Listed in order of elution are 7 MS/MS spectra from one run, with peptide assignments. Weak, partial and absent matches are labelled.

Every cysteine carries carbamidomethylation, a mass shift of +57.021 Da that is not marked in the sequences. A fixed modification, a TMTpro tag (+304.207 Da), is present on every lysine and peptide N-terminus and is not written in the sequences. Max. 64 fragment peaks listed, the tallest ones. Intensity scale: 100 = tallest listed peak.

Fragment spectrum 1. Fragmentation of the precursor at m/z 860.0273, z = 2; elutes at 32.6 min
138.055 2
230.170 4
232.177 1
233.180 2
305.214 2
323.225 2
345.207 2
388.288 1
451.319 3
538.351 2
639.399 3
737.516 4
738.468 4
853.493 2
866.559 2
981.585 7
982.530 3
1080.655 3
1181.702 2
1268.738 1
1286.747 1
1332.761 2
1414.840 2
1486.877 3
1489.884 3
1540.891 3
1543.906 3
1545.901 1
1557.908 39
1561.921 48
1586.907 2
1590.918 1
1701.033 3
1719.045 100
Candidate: KEDVTSK (fairly high)
Peak annotations:
y1: 451.32
y2: 538.35
y3: 639.40
y4: 738.47
y5: 853.49
y6: 982.53
b1: 737.52
b2: 866.56
b3: 981.59
b4: 1080.66
b5: 1181.70
b6: 1268.74
prec: 1719.05
tag ion: 305.21

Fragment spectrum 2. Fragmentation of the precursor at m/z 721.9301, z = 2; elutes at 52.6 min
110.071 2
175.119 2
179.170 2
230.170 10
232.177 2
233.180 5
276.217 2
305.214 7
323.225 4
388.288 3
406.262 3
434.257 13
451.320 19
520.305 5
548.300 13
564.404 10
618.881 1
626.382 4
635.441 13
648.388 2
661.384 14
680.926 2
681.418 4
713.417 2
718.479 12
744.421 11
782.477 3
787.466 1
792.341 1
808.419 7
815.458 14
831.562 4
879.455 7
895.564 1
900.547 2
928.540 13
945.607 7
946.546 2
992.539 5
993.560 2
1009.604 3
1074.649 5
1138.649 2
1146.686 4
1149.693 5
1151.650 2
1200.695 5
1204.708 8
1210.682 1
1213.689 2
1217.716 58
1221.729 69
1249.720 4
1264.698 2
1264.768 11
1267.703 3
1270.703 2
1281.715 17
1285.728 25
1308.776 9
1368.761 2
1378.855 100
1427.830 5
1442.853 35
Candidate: ENLM[Oxidation]ALK (high)
Peak annotations:
y1: 451.32
y2: 564.40
y3: 635.44
y4: 782.48
y5: 895.56
y6: 1009.60
b1: 434.26
b2: 548.30
b3: 661.38
b4: 808.42
b5: 879.46
b6: 992.54
y4-64: 718.48
y5-64: 831.56
y6-64: 945.61
b4-64: 744.42
b5-64: 815.46
b6-64: 928.54
a1: 406.26
a2: 520.31
prec-17^2: 713.42
prec: 1442.85
tag ion: 305.21

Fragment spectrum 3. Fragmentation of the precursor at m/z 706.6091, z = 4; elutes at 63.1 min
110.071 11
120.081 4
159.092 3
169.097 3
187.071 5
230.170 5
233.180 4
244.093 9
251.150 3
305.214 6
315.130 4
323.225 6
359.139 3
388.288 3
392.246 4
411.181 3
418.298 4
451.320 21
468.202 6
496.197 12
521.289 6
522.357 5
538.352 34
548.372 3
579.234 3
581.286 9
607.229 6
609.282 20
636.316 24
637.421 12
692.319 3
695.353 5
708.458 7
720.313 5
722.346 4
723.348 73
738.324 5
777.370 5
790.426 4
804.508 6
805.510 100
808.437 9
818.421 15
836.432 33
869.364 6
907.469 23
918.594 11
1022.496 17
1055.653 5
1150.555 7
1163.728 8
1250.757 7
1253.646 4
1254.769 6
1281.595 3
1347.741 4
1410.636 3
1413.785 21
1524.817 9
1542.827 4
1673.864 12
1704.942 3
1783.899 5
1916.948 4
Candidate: SEDSLADQMEPTCHLPAVSK (high)
Peak annotations:
y1: 451.32
y2: 538.35
y3: 637.42
y4: 708.46
y5: 805.51
y6: 918.59
y7: 1055.65
y10: 1413.79
y11: 1542.83
y12: 1673.86
y14: 1916.95
b1: 392.25
b2: 521.29
b3: 636.32
b4: 723.35
b5: 836.43
b6: 907.47
b7: 1022.50
b8: 1150.56
b9: 1281.60
b10: 1410.64
y11-18: 1524.82
b5-18: 818.42
a4: 695.35
a5: 808.44
PA internal: 169.10
AD internal: 187.07
DQ internal: 244.09
HL internal: 251.15
ADQ internal: 315.13
PTC internal: 359.14
CHL internal: 411.18
PTCH internal: 496.20
PTCHL internal: 609.28
imm H: 110.07
tag ion: 305.21

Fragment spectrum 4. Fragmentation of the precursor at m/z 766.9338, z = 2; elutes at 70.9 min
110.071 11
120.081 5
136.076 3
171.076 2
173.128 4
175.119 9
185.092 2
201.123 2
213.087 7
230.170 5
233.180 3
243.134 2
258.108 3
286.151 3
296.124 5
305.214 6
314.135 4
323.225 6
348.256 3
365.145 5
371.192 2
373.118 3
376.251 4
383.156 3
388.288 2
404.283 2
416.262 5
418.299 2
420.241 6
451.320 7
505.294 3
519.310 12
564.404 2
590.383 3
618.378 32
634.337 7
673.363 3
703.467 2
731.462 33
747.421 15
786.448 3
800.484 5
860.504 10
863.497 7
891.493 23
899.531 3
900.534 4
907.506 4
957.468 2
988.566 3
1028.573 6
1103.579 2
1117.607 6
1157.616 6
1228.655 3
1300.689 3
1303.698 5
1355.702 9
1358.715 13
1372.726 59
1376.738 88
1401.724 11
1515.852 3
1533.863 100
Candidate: AEELIQEIQR (fairly high)
Peak annotations:
y1: 175.12
y3: 416.26
y5: 673.36
y6: 786.45
y7: 899.53
y8: 1028.57
y9: 1157.62
b1: 376.25
b2: 505.29
b3: 634.34
b4: 747.42
b5: 860.50
b6: 988.57
b7: 1117.61
y2-17: 286.15
a1: 348.26
tag ion: 305.21

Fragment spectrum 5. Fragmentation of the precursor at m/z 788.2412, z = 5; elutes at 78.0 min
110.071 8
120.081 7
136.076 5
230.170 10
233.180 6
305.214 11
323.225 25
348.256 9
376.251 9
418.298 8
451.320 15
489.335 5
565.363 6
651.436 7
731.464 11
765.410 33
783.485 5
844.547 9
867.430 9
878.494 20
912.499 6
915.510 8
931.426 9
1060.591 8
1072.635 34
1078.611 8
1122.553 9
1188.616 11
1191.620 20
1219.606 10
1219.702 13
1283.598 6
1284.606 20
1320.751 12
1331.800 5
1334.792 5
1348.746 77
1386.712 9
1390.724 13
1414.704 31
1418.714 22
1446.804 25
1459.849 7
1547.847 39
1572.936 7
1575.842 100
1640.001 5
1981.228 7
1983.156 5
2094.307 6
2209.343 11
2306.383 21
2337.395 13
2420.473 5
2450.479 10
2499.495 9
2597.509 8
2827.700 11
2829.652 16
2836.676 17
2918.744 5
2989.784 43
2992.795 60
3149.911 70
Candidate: KLNVVEQEKIDQLMIEM[Oxidation]DGTENK (low); else KLNVVEQEKIDQLM[Oxidation]IEMDGTENK (low)
These differ only in where the modification sits.
Peak annotations (top candidate):
y1: 451.32
y2: 565.36
b9: 1981.23
b10: 2094.31
b11: 2209.34
b12: 2337.40
b13: 2450.48
tag ion: 305.21

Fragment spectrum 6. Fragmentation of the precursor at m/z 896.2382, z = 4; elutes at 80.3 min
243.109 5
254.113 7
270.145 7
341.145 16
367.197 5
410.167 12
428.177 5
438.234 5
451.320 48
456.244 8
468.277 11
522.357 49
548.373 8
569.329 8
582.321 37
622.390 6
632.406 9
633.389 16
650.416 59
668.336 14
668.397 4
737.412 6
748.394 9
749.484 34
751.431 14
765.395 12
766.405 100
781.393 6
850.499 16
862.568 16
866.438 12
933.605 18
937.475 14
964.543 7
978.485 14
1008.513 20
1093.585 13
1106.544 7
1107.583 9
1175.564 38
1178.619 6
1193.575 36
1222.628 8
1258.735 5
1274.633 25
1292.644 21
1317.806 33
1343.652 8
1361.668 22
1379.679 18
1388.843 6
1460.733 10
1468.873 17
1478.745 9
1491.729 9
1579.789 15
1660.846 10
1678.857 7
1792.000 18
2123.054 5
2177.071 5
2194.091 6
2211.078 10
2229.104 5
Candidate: YNPSPDQSVSVTVTTNQAAPSSIALVQAK (high)
Peak annotations:
y1: 451.32
y2: 522.36
y3: 650.42
y4: 749.48
y5: 862.57
y6: 933.61
y10: 1317.81
y11: 1388.84
b1: 468.28
b2: 582.32
b4: 766.41
b6: 978.49
b7: 1106.54
b8: 1193.58
b9: 1292.64
b10: 1379.68
b11: 1478.75
b12: 1579.79
b13: 1678.86
b17: 2123.05
b18: 2194.09
y3-18: 632.41
y3-17: 633.39
b4-18: 748.39
b8-18: 1175.56
b9-18: 1274.63
b10-18: 1361.67
b11-18: 1460.73
b13-18: 1660.85
b18-17: 2177.07
NQ internal: 243.11
PDQ internal: 341.15
SPDQ internal: 428.18
PSSIA internal: 456.24
PSSIAL internal: 569.33

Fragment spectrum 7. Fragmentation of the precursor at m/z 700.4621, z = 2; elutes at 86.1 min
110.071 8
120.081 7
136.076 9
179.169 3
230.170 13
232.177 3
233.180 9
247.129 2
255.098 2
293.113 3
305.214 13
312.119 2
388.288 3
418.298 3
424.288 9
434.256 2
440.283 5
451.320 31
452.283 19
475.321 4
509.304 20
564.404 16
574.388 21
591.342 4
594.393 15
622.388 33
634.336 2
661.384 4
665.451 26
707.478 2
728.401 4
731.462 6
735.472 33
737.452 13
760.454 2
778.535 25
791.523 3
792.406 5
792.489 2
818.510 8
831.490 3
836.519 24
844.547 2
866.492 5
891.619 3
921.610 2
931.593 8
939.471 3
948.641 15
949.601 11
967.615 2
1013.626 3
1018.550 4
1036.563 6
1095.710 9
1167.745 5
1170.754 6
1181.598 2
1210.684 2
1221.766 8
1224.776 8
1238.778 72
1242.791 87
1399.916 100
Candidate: FGLITIK (medium); else FGILTLK (very low)
These differ only by I and L, which have the same mass.
Peak annotations (top candidate):
y1: 451.32
y2: 564.40
y3: 665.45
y4: 778.54
y5: 891.62
y6: 948.64
b1: 452.28
b2: 509.30
b3: 622.39
b4: 735.47
b5: 836.52
b6: 949.60
b5-18: 818.51
b6-18: 931.59
a1: 424.29
a3: 594.39
a4: 707.48
a6: 921.61
prec: 1399.92
imm F: 120.08
tag ion: 305.21

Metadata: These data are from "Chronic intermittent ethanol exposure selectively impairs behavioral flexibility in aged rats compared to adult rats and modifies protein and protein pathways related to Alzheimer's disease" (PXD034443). The sample was obtained from Rattus norvegicus. Sample conditions: material: hippocampus; time: aged (70 weeks old at start); tmt mix: ethanol gavage and water gavage rats; fraction: 17. Protease: trypsin. The data come from Q Exactive HF.